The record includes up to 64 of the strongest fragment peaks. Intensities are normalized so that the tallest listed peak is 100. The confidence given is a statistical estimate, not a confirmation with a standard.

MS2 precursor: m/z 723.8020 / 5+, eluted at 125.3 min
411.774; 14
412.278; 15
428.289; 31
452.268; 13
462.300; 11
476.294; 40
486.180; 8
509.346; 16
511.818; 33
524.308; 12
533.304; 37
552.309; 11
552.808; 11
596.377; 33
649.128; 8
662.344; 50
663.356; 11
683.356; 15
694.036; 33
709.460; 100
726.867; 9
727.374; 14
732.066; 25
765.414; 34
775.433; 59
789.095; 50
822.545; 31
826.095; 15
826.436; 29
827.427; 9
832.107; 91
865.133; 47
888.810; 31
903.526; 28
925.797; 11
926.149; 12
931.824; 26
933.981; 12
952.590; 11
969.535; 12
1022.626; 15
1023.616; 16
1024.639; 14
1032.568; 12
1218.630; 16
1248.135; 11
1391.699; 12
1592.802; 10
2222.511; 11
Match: SLKVPAILEAVEATLGRPAFVSFDAEKLEGSLTR
Chance of being right: 99%
Calculated monoisotopic mass: 3613.9719 Da
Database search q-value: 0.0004
From protein: Small ribosomal subunit protein uS4 (rpsD, Q04MZ3)
Residues: 146-179
Peaks accounted for:
  709.460 b7
  832.107 y23+++
  775.433 y7
  662.344 y6
  789.095 y22+++
  865.133 y24+++
  476.294 b9++
  533.304 y5
  765.414 y21+++
  596.377 b6
  511.818 b10++
  694.036 y19+++
  428.289 b4
  822.545 b8
  888.810 y25+++
  903.526 y8
  931.824 y26+++
  1218.630 y11
  683.356 y12++
  1022.626 b10
  727.374 y13++ iso1
  411.774 b8++
  452.268 y8++
  933.981 y17++
  524.308 internal PAILE
  1032.568 y9
  552.808 y10++ iso1
  552.309 y10++
  726.867 y13++

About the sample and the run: The sample was taken from Streptococcus pneumoniae D39. Recorded for this sample: strain: D39; material: cell lysate; medium: C+Y medium; time: exponential phase (OD600 0.2); extract: GFP-Trap pull-down. Enzyme used for proteolysis: trypsin. The instrument was Orbitrap Exploris 480.